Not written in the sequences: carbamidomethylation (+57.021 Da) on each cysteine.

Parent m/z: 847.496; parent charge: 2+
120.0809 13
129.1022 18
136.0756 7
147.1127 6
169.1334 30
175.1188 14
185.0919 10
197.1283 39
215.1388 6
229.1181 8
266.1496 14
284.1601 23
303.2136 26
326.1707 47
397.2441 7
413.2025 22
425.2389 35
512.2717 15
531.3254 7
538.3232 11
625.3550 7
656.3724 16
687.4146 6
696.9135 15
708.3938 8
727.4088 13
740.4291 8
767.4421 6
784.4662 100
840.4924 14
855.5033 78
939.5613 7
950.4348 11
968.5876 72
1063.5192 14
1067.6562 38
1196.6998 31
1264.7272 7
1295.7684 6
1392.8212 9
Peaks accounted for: 784.4662 y(7) | 855.5033 y(8) | 968.5876 y(9) | 326.1707 internal PVE | 197.1283 b(2)-18 | 1067.6562 y(10) | 425.2389 internal PVEV | 1196.6998 y(11) | 303.2136 y(2) | 284.1601 b(3)-18 | 413.2025 internal SPVE | 129.1022 y(1)-18 | 696.9135 y(13)^2+ | 538.3232 internal PVEVI | 185.0919 internal SP | 1392.8212 y(13) | 229.1181 internal VE | 740.4291 y(14)^2+ | 708.3938 b(7)-18 | 531.3254 y(4) | 215.1388 b(2) | 1295.7684 y(12) | 687.4146 y(6) | 147.1127 y(1) | 767.4421 y(7)-17
Candidate sequences: {"LTSPVEVIAPGVIDRK": "99%"}
Chemical formula: C76H132N20O23
Backbone bonds with an ion: 12 of 15
From protein: ATP synthase subunit alpha (atpA, B6EHT9)
Residues: 125-140
Measured neutral mass: 1692.977 Da
Order not shown by the fragments: L1-T2, G11-V12, I13-D14

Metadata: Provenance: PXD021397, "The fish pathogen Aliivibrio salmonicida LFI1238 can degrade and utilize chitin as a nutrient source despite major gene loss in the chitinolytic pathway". Material from Aliivibrio salmonicida LFI1238 was analysed. Experimental condition: strain: LFI1238; medium: minimal medium with 1% beta-chitin as sole carbon source; time: mid-exponential phase. enzyme=trypsin. Fragment spectra were generated by HCD and measured on Q Exactive.